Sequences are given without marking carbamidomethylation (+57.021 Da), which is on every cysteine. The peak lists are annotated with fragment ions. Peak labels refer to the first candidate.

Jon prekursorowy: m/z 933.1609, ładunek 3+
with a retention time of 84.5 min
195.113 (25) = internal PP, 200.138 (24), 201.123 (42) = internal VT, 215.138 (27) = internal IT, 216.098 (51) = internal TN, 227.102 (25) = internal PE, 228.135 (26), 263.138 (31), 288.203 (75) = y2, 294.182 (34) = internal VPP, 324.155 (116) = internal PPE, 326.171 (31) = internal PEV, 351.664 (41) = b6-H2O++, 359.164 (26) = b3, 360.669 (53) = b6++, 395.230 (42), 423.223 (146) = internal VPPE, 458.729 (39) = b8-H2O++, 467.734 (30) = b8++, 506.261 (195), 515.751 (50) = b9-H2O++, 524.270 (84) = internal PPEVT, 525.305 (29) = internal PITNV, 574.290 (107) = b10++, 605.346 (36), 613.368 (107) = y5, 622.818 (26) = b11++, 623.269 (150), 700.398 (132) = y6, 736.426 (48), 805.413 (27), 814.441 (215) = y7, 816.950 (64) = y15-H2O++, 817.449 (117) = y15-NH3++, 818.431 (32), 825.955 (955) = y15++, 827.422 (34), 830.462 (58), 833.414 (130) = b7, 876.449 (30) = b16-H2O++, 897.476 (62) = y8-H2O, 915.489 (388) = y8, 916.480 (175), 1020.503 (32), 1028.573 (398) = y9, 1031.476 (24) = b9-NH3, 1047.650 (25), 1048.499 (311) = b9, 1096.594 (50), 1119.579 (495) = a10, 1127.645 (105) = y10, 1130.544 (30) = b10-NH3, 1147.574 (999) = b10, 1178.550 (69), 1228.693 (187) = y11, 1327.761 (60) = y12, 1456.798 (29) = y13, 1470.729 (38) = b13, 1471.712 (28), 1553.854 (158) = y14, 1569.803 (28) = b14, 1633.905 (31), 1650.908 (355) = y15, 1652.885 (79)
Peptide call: RSN(deam)YTPITNVPPEVTVLTNSPVELR
Confidence: 0.99
Calculated mass: 2796.4658 Da | Precursor mass error: -1.8 ppm | Share of listed intensity explained: 84% | Taxon: Homo sapiens | Residues the ladder does not order: R1-N3, Y4-P6, P21-E23, L24-R25

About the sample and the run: In terms of species, the sample is from Homo sapiens. Sample details: material: lung tissue; clinical group: adjacent non-malignant lung tissue; method: nanoLC-MS/MS, Q Exactive Plus, data-dependent, label-free. Peptides were generated by digestion with trypsin. The fragmentation method was HCD.